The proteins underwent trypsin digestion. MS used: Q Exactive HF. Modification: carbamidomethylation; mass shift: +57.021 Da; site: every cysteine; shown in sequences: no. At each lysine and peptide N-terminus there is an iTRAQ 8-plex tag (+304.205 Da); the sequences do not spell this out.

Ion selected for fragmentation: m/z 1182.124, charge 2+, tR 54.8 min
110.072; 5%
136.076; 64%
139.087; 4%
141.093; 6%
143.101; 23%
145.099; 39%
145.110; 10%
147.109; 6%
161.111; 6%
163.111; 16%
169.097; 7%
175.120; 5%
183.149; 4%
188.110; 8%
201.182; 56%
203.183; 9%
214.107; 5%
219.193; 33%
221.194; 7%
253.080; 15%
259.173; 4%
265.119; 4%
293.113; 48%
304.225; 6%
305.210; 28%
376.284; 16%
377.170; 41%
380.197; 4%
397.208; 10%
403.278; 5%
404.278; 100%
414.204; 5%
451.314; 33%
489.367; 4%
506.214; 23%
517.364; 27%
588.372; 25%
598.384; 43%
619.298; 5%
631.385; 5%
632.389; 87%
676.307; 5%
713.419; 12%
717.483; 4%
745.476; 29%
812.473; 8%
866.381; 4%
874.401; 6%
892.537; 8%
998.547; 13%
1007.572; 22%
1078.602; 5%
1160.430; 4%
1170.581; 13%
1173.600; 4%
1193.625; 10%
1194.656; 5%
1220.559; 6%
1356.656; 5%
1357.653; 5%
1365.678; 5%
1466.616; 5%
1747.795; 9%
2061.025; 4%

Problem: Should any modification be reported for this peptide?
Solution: Affirmative: deamidation on N10.

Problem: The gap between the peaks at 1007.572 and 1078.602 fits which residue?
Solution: A gap of 71.030 fits alanine (A), residue mass 71.037.

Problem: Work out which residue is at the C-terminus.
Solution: K (lysine).

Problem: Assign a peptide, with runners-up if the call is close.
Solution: VIDIFDADGN[Deamidated]GEVDFK (0.98)

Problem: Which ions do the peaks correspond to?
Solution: 404.278 is b1, 632.389 is b3, 598.384 is y2, 451.314 is y1, 745.476 is b4, 305.210 is whole tag, 517.364 is b2, 1007.572 is b6, 376.284 is a1, 998.547 is y6, 1170.581 is y8, 713.419 is y3, 1193.625 is b8, 812.473 is y4, 892.537 is b5, 1365.678 is b10, 1357.653 is y10 isotope, 1078.602 is b7, 1356.656 is y10, 489.367 is a2, 1173.600 is p-NH3++, 717.483 is a4

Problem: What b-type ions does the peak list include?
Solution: b1, b2, b3, b4, b5, b6, b7, b8 and b10.

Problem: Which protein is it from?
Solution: Calcineurin subunit B (C7M84_003325, A0A3R7QTN8), residues 50 to 65.

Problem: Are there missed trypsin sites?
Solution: Zero missed sites.